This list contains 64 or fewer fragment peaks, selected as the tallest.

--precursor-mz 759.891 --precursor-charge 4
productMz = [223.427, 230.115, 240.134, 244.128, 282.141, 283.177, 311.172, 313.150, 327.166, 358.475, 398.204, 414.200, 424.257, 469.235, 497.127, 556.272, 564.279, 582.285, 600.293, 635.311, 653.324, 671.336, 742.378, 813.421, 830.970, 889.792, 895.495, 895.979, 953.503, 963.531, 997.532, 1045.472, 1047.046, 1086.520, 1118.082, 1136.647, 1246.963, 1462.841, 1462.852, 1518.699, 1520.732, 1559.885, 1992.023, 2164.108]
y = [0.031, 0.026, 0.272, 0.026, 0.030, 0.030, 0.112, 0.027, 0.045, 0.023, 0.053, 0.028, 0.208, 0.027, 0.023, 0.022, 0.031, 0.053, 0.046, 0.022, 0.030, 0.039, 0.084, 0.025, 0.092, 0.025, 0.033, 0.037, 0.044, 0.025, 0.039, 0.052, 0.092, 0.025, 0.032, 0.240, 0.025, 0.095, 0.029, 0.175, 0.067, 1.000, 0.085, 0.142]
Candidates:
#1 TTPAAASTTAATSDETPPTKPPRPLTEAQK: 90%
Modified residues: none
Chemical formula: C129H214N36O48
Calculated mass: 3035.5411 Da
Share of listed intensity explained: 72%
Bond coverage: 10 of 29
Order not fixed by the main ion series: T1-S7, S13-D14, P18-K20, P21-K30
Ions assigned:
230.12 → int. AAS
240.13 → int. PAA
244.13 → int. TAA
282.14 → b3-H2O
311.17 → int. PAAA
398.20 → int. PAAAS
424.26 → int. PPTK
582.29 → b7-H2O
600.29 → b7
830.97 → y15++
895.50 → y16++
1047.05 → y19++
1118.08 → y21++
1136.65 → y10
1462.84 → y13
1559.89 → y14
1992.02 → y18
2164.11 → y20

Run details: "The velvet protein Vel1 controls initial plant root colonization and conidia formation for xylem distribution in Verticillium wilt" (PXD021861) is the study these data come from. This sample is of Verticillium dahliae JR2 origin. Conditions of this sample: strain: JR2; material: mycelium; medium: potato dextrose medium; time: 72 h growth; extract: GFP-Trap affinity pull-down. Digested with trypsin. The peptides were measured on Q Exactive HF. Processing: isotope clusters collapsed and converted to charge 1; other peaks left as measured.